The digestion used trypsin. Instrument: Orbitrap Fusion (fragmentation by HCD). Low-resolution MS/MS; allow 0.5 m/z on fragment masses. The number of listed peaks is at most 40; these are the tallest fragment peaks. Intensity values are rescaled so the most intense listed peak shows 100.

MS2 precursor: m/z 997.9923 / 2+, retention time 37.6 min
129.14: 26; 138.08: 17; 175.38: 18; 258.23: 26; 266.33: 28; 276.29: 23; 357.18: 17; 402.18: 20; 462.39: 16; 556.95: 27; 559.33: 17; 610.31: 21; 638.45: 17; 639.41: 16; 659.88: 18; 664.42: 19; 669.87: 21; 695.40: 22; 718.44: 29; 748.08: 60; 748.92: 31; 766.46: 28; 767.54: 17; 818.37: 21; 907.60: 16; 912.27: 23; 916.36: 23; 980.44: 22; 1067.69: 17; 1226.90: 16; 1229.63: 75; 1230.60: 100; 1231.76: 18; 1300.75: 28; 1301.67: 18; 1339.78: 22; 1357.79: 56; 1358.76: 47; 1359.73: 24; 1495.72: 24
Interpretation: GDTAGVHGAPLGEDETVLTR [90%]
Monoisotopic mass: 1993.9705 Da
Bond coverage: 9 of 19
Neutral mass: 1993.970 Da
Order not shown by the fragments: G1-D2, T3-G5, P10-D14, E15-L18
Annotation: 175.38 y1+; 258.23 y2-H2O+; 276.29 y2+; 402.18 b5+; 610.31 a7+; 638.45 b7+; 695.40 b8+; 718.44 y6+; 748.08 y14++; 766.46 b9+; 767.54 b9+ isotope; 912.27 y18++; 1229.63 y11+; 1300.75 y12+; 1301.67 y12+ isotope; 1339.78 y13-H2O+; 1357.79 y13+; 1358.76 y13+ isotope